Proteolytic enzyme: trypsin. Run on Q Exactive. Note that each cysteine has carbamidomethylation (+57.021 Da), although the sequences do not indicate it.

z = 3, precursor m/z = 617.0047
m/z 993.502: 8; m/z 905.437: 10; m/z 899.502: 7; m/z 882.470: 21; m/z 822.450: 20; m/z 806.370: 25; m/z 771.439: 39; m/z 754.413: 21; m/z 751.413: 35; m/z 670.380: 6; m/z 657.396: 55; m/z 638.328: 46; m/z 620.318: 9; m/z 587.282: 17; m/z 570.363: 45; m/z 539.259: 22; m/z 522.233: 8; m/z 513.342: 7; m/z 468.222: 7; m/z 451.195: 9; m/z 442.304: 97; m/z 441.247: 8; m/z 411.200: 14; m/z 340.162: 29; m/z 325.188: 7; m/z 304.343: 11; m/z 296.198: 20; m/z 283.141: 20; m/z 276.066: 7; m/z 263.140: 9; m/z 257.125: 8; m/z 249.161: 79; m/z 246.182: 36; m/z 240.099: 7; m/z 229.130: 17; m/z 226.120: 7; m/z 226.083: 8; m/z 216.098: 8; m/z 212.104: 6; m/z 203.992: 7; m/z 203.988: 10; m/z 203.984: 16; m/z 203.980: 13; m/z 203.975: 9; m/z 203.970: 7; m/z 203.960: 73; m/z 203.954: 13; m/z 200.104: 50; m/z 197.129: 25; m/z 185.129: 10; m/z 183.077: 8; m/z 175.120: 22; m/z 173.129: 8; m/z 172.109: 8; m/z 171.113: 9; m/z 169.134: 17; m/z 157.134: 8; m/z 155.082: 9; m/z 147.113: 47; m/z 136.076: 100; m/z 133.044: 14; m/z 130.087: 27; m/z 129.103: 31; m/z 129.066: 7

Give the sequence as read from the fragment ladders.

The precursor at m/z 617.0047 with charge 3+ has a neutral mass of 1847.992 Da.

y ions, from the C-terminus, starting at water plus a proton (19.018):
y1 147.113: +128.095 = K
y2 246.182: +99.069 = V
y4 442.304: +196.122 = a gap that fits P + V (order open)
y5 513.342: +71.038 = A
y6 570.363: +57.021 = G
y7 657.396: +87.033 = S
y8 771.439: +114.043 = N
y9 899.502: +128.063 = Q
Spacing between the final y ion and MH+: 949.50 = an open gap

From the N-terminus, the b series, with one proton (1.007) as its origin:
b2 155.082: +154.075 = a gap that fits G + P (order open)
b3 212.104: +57.022 = G
b4 340.162: +128.058 = Q
b5 468.222: +128.060 = Q
b6 539.259: +71.037 = A
b7 638.328: +99.069 = V
b8 751.413: +113.085 = L/I
b9 822.450: +71.037 = A

Given the precursor mass, the b ion at 822.450 and the y ion at 899.502 break bonds that are 128.05 apart: Q

These singly charged ions give only part of the sequence: [154.075]GQQAVLAQQNSGA[196.122]VK. L stands for leucine or isoleucine, which have the same mass.

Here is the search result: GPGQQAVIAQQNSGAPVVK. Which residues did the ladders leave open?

- GP: calculated 154.074, observed 154.075
- PV: calculated 196.121, observed 196.122
Total: 1847.985 Da calculated, 1847.992 Da from the precursor.

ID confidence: 99%
Interpreted peaks: [(129.07, "internal-GA"), (129.10, "y1-H2O"), (130.09, "y1-NH3"), (147.11, "y1"), (155.08, "b2"), (157.13, "internal-IA-CO"), (169.13, "internal-PV-CO"), (171.11, "internal-AV"), (172.11, "internal-QA-CO"), (173.13, "y3²⁺"), (185.13, "internal-IA"), (197.13, "internal-PV"), (200.10, "internal-QA"), (212.10, "b3"), (216.10, "internal-SGA"), (226.12, "internal-GAP"), (229.13, "internal-QQ-CO"), (246.18, "y2"), (257.13, "internal-QQ"), (283.14, "internal-PGQ"), (296.20, "internal-PVV"), (325.19, "internal-GAPV"), (340.16, "b4"), (411.20, "internal-PGQQ"), (441.25, "y9-H2O²⁺"), (442.30, "y4"), (451.20, "b5-NH3"), (468.22, "b5"), (513.34, "y5"), (522.23, "b6-NH3"), (539.26, "b6"), (570.36, "y6"), (620.32, "b7-H2O"), (638.33, "b7"), (657.40, "y7"), (751.41, "b8"), (754.41, "y8-NH3"), (771.44, "y8"), (822.45, "b9"), (882.47, "y9-NH3"), (899.50, "y9")]